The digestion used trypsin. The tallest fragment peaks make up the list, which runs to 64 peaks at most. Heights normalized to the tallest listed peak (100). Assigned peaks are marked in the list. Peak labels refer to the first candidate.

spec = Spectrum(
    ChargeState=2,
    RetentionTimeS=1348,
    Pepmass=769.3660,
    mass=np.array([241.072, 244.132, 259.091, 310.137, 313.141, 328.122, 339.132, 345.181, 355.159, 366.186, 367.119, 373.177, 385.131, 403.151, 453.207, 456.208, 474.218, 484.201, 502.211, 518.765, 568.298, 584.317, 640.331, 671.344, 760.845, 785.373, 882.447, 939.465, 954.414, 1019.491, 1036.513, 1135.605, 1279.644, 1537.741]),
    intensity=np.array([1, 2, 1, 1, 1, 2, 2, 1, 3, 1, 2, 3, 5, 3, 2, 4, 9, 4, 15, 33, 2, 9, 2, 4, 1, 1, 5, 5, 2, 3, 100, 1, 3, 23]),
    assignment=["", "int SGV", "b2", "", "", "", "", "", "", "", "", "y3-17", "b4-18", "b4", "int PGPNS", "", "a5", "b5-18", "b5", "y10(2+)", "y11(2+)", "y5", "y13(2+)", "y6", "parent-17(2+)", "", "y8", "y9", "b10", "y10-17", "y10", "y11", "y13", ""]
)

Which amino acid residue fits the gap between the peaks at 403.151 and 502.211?
gap=99.060; residue=valine (V); residue mass=99.068

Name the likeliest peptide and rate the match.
{"EESGVPGPNSPPTNR": "99%"}

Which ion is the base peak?
For m/z 1036.513, the assignment is y10: the last 10 residues (PGPNSPPTNR), charge 1+.

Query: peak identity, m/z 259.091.
It is b2 at m/z 259.091: the first 2 residues (EE), charge 1+.

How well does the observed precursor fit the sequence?
Since the calculated m/z is 769.3657, the error works out to +0.4 ppm.

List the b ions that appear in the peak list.
b2, b4, b5 and b10.